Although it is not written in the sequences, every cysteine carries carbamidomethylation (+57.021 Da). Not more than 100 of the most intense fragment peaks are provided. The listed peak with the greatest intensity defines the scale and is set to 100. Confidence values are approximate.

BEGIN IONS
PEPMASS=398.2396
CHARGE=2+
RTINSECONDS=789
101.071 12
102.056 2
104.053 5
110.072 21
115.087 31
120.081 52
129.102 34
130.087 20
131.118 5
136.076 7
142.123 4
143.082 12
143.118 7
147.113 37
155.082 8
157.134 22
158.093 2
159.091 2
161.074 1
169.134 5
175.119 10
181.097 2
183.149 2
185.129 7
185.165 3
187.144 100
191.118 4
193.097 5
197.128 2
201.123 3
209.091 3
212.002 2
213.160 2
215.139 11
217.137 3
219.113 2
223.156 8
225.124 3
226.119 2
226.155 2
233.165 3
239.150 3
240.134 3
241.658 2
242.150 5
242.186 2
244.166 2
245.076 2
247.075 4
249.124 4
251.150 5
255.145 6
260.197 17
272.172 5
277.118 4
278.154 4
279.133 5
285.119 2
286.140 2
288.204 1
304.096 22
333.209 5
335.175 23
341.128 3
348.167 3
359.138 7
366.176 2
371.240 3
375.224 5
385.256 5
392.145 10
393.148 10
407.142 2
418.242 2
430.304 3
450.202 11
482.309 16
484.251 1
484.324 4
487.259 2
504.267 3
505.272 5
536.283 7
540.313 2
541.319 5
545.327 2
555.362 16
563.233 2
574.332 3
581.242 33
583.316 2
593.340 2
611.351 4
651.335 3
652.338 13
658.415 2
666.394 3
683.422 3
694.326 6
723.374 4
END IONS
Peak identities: {"147.113": "y1", "260.197": "y2", "430.304": "y4", "545.327": "y5", "658.415": "y6", "251.150": "b2", "366.176": "b3", "240.134": "b4(2+)", "536.283": "b5", "129.102": "y1-H2O", "130.087": "y1-NH3", "242.186": "y2-H2O", "348.167": "b3-H2O", "223.156": "a2", "110.072": "Imm-H"}
Matches:
1. HIDLGIK	98%
Theoretical neutral mass: 794.4650 Da | Share of listed intensity explained: 21% | Bond coverage: 6 of 6 | Observed mass: 794.465 Da | Peptide ends: one end was not made by the enzyme | Stretches of unproven order: none

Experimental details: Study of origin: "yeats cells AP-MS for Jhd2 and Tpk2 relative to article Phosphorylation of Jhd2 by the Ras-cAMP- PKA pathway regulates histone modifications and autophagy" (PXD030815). The sample derives from Saccharomyces cerevisiae. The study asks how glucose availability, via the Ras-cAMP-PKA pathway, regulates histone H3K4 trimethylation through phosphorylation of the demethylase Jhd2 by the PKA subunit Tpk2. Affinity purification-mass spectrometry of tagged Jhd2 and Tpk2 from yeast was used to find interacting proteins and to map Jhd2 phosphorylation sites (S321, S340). The digest was prepared with trypsin. Spectra were acquired by HCD fragmentation; the instrument was Q Exactive HF.